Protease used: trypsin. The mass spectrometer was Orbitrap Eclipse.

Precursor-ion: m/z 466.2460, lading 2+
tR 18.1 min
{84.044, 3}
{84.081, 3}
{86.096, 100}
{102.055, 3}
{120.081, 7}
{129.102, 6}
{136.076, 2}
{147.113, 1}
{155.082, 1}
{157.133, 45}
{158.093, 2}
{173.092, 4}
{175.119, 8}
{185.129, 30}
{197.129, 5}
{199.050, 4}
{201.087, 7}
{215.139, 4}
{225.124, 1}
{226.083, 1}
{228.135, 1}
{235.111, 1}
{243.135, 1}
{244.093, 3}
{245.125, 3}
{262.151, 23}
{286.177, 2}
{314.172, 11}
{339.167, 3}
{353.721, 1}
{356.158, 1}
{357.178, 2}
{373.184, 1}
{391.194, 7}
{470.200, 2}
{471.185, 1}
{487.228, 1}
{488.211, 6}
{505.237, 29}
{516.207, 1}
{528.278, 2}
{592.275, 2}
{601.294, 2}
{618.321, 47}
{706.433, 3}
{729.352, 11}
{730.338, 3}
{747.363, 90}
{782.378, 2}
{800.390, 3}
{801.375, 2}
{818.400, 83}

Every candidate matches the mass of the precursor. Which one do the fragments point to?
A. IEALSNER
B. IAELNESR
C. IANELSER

Answer: B
The b and y ion matches total 6 for A, 9 for B and 5 for C.

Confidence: confident, 99%
Assignments: {"imm E-18": 84.04, "imm L/I": 86.10, "imm E": 102.06, "a2": 157.13, "y1-17": 158.09, "int(AE-28)": 173.09, "y1": 175.12, "b2": 185.13, "int(AE)": 201.09, "int(EL-28)": 215.14, "int(EL-18)": 225.12, "int(NE-18)": 226.08, "int(LN)": 228.14, "int(EL)": 243.14, "int(NE)": 244.09, "y2-17": 245.13, "y2": 262.15, "a3": 286.18, "b3": 314.17, "int(ELN-18)": 339.17, "int(ELN)": 357.18, "y3-18": 373.18, "y3": 391.19, "y4-18": 487.23, "y4-17": 488.21, "y4": 505.24, "y5-17": 601.29, "y5": 618.32, "y6-18": 729.35, "y6-17": 730.34, "y6": 747.36, "y7-18": 800.39, "y7-17": 801.38, "y7": 818.40}